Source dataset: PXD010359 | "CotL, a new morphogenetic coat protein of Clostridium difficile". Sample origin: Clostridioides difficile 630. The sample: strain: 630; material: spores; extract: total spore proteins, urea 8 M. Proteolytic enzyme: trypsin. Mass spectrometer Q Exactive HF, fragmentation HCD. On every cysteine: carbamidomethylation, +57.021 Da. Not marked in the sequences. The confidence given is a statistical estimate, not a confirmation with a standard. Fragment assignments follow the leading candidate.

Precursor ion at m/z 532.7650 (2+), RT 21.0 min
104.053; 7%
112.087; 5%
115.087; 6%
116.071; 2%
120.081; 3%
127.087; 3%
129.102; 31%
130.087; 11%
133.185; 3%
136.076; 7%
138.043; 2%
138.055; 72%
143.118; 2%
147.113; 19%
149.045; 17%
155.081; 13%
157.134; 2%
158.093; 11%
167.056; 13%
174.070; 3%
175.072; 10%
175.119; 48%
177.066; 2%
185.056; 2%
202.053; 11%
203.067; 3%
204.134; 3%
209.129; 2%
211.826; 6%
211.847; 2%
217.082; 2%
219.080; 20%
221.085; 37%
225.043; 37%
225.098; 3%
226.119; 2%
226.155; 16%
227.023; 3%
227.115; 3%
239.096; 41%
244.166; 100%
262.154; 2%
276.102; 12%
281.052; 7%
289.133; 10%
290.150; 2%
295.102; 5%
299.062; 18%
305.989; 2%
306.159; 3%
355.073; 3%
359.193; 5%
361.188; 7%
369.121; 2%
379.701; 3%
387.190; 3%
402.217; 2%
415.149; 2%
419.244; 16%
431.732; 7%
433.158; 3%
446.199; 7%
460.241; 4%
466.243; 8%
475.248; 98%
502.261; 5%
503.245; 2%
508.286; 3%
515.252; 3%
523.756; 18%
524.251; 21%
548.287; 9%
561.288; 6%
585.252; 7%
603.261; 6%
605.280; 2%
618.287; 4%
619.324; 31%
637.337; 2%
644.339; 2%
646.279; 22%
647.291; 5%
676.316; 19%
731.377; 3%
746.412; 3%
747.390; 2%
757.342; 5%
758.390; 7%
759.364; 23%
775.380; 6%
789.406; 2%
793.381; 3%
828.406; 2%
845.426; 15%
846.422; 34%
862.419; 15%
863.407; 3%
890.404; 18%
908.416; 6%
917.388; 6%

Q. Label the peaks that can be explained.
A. M immonium at 104.053 | R-NH3 immonium at 112.087 | y1-NH3 at 158.093 | a2 at 175.072 | y1 at 175.119 | b2-H2O at 185.056 | b2 at 203.067 | y2-NH3 at 289.133 | y2 at 306.159 | y6-NH3^2 at 379.701 | y3-NH3 at 402.217 | y3 at 419.244 | y7^2 at 431.732 | b4 at 446.199 | y8-H2O^2 at 466.243 | y8^2 at 475.248 | parent-H2O^2 at 523.756 | parent-NH3^2 at 524.251 | y4 at 548.287 | a6 at 618.287 | y5 at 619.324 | b6 at 646.279 | b7 at 759.364 | y7-NH3 at 845.426 | b8 at 890.404

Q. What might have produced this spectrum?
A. DSSRAELMR 90%

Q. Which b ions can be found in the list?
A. b2, b4, b6, b7 and b8.

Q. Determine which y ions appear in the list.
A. y1, y2, y3, y4, y5, y7 and y8.